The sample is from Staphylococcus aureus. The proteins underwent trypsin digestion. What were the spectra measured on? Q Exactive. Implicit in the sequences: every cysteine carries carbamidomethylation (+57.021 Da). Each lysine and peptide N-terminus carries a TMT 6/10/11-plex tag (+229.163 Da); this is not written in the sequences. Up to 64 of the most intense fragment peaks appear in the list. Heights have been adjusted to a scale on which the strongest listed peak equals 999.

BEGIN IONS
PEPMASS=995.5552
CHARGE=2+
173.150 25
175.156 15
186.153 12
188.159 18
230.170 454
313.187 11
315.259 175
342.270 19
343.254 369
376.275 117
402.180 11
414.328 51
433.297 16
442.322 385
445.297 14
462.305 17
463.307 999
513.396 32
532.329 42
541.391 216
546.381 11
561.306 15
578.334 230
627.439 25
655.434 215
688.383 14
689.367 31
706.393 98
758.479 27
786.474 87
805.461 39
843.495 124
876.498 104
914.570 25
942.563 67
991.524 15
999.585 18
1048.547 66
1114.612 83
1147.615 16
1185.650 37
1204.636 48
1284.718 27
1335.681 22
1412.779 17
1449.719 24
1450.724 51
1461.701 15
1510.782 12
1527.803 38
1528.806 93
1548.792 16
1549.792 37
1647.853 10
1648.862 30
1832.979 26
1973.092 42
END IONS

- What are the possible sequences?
  IVVNMGVGDAVQN[+0.9840]SK - secure

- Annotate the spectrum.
  - 230.170: whole tag
- 313.187: int(VVN)
- 315.259: a1
- 343.254: b1
- 376.275: y1
- 402.180: int(VNMG)
- 414.328: a2
- 442.322: b2
- 445.297: y2-H2O
- 463.307: y2
- 513.396: a3
- 541.391: b3
- 561.306: y3-NH3
- 578.334: y3
- 627.439: a4
- 655.434: b4
- 688.383: y4-H2O
- 689.367: y4-NH3
- 706.393: y4
- 758.479: a5
- 786.474: b5
- 805.461: y5
- 843.495: b6
- 876.498: y6
- 914.570: a7
- 942.563: b7
- 991.524: y7
- 999.585: b8
- 1048.547: y8
- 1114.612: b9
- 1147.615: y9
- 1185.650: b10
- 1204.636: y10
- 1284.718: b11
- 1335.681: y11
- 1412.779: b12
- 1449.719: y12
- 1510.782: b13-NH3
- 1527.803: b13
- 1548.792: y13
- 1647.853: y14

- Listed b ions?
  b1, b2, b3, b4, b5, b6, b7, b8, b9, b10, b11, b12 and b13.

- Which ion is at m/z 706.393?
  m/z 706.393 is y4: the last 4 residues (QNSK), charge 1+.

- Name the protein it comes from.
  Large ribosomal subunit protein uL5 (rplE, Q99S33), residues 34 to 48.